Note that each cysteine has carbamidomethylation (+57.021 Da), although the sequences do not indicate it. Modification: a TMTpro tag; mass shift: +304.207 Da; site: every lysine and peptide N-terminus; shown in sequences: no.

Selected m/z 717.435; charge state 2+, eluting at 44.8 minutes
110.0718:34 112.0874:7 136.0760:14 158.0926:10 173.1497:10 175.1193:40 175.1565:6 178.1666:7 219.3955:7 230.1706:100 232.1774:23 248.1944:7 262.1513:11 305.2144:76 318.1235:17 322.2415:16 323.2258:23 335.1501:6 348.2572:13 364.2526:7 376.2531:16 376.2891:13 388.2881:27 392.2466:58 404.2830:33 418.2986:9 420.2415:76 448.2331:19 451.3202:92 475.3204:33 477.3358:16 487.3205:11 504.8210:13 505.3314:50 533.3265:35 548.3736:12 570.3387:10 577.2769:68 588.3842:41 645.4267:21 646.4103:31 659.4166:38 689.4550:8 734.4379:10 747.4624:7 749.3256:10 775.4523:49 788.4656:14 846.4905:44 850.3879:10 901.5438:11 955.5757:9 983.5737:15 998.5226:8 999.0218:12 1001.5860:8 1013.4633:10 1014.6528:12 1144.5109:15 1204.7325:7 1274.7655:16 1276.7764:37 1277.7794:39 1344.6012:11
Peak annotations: 451.3202 (y1), 588.3842 (y2), 659.4166 (y3), 788.4656 (y4), 901.5438 (y5), 420.2415 (b1), 533.3265 (b2), 646.4103 (b3), 775.4523 (b4), 846.4905 (b5), 392.2466 (a1), 505.3314 (a2), 747.4624 (a4), 110.0718 (immonium H), 305.2144 (intact tag)
Best hit: DILEAHK
Assignment confidence: 98%
Calculated monoisotopic mass: 1432.8535 Da
Intensity explained: 43%

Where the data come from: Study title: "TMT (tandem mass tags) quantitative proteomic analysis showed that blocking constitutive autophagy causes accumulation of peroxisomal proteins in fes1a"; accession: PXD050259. Species: Arabidopsis thaliana. Sample details: material: seedlings; medium: MS solid medium. Digest: trypsin. For these measurements the instrument was Q Exactive HF and fragmentation was done by HCD.